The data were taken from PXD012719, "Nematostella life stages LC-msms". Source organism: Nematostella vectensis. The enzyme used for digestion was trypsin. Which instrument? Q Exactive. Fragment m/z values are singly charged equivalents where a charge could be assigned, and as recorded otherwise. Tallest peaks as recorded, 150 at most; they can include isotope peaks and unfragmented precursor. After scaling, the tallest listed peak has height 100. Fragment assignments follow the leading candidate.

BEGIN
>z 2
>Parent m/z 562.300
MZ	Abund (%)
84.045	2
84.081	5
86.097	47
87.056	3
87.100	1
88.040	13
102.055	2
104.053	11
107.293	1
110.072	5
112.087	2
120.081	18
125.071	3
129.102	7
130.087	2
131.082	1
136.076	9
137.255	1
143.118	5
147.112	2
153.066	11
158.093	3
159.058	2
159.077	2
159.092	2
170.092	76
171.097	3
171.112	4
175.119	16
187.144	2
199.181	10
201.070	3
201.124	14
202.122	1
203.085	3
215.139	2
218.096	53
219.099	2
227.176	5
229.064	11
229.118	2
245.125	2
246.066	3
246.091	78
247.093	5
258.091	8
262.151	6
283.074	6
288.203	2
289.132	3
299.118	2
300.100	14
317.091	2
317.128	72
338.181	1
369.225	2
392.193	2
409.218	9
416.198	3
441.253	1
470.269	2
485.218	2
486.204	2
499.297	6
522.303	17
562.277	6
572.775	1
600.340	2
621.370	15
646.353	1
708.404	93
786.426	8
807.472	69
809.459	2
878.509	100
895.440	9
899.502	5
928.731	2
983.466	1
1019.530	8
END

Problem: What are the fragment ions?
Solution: 175.12 y1 +R, 262.15 y2 +S, 409.22 y3 +F, 522.30 y4 +L, 621.37 y5 +V, 708.40 y6 +S, 807.47 y7 +V, 878.51 y8 +A, 246.09 b2 +NM, 317.13 b3 +A, 416.20 b4 +V, 158.09 y1-NH3, 245.13 y2-NH3, 392.19 y3-NH3, 229.06 b2-NH3, 299.12 b3-H2O, 300.10 b3-NH3, 485.22 b5-H2O, 486.20 b5-NH3, 87.06 a1, 218.10 a2, 289.13 a3, 143.12 internal-AV-CO, 171.11 internal-AV, 203.09 internal-MA, 86.10 imm. L/I, 104.05 imm. M, 112.09 imm. R-NH3, 120.08 imm. F, 87.10 imm. L/I+i, 219.10 a2+i, 247.09 b2+i

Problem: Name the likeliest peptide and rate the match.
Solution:
1. NMAVSVLFSR: 0.99